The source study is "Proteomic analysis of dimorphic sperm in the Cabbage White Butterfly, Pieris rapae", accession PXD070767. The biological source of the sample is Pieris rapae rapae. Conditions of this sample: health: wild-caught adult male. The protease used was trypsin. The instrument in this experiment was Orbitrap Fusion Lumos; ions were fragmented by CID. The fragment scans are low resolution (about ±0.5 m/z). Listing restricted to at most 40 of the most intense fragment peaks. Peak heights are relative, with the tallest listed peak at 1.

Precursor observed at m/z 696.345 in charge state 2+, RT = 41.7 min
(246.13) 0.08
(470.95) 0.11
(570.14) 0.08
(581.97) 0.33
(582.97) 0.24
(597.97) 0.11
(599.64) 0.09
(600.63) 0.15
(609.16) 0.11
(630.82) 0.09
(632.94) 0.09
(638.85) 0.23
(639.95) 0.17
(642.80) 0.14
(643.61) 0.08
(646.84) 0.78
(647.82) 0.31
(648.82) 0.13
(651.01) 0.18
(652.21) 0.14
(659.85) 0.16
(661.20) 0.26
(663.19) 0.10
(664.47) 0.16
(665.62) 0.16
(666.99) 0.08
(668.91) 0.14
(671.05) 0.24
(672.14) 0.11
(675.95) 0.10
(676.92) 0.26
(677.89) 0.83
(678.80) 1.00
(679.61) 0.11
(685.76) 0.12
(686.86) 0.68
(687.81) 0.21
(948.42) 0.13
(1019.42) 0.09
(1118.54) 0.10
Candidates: {"C[Carbamidomethyl]IVASSGESSAPVK": "probable"}
Share of listed intensity explained: 12%; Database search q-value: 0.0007; Order not shown by the fragments: C1-I2, S5-K14
Peaks accounted for: y2 or a2 at 246.13, precursor-H2O++ at 686.86, y10 at 948.42, y11 at 1019.42, y12 at 1118.54